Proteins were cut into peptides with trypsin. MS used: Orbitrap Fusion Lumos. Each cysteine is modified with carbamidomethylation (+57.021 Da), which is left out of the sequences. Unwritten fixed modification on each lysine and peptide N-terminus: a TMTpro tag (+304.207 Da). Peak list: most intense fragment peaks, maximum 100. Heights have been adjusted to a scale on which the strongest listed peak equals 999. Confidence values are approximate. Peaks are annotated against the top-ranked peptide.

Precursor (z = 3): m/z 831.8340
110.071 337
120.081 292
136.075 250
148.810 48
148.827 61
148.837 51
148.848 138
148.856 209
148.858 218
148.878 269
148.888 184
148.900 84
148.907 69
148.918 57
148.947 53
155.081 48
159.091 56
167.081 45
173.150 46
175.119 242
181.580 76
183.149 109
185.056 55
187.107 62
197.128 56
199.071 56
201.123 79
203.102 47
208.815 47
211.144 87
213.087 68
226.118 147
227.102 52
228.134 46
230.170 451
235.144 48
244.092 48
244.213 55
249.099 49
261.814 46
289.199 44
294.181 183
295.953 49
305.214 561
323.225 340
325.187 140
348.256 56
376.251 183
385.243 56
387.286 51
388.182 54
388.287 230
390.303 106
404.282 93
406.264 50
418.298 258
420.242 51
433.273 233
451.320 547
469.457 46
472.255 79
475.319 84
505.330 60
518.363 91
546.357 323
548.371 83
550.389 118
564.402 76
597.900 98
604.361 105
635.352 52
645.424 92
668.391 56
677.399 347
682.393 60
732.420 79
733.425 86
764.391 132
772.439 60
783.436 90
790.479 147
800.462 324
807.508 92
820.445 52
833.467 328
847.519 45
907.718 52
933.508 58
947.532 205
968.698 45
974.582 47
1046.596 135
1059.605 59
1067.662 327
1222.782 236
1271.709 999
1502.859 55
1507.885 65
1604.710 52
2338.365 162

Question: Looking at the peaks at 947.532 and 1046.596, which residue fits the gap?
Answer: Here the gap is 99.064, a match for valine (V) with its residue mass of 99.068.

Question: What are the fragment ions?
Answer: y1+ (175.119); y7+ (800.462); y8+ (947.532); y9+ (1046.596); y11+ (1271.709); b1+ (376.251); b2+ (433.273); b3+ (546.357); b4+ (677.399); b5+ (790.479); b6+ (1222.782); b10++ (847.519); y4-NH3+ (472.255); y7-NH3+ (783.436); a1+ (348.256); a3+ (518.363); int. PQV (325.187); int. PQVFPL (682.393); immonium F (120.081); tag ion (305.214)

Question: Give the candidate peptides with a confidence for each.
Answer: AGLMLKPQVFPLTVTNR (prob. 99%)

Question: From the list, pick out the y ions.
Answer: y1, y7, y8, y9 and y11.